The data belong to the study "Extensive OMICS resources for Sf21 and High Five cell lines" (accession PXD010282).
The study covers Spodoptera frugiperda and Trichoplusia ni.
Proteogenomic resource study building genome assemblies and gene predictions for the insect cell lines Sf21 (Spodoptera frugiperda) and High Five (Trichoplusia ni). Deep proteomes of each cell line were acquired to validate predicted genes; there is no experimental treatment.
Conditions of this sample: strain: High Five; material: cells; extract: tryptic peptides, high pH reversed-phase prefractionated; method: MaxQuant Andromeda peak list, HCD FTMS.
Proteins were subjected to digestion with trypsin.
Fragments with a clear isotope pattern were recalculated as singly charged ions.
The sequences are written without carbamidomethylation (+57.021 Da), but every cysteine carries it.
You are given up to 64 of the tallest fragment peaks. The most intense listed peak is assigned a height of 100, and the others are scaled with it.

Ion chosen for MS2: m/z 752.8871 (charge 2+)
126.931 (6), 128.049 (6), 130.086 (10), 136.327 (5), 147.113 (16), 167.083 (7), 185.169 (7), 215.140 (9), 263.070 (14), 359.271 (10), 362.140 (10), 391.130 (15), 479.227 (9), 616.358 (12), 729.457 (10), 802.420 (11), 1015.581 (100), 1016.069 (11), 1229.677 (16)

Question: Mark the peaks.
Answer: y(1) +K at 147.11; y(3) +VL at 359.27; y(6) +LQE at 729.46; y(9) +NTA at 1015.58; y(11) +DV at 1229.68; b(4) at 391.13; y(1)-NH3 at 130.09; M[Oxidation]D internal at 263.07; M[Oxidation]DV internal at 362.14

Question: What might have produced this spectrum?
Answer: GAM[Oxidation]DVNTALQEVLK - high

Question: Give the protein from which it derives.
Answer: 40S ribosomal protein S12 (SFRICE_002296, A0A2H1WRS6, Spodoptera frugiperda), residues 36 to 49 (shared; other genes: 2).

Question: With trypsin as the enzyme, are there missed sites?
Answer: No site was missed.

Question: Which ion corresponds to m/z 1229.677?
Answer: The ion y(11) gives the peak at m/z 1229.677; it corresponds to the last 11 residues (DVNTALQEVLK), charge 1+.

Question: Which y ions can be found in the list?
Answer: y1, y3, y6, y9 and y11.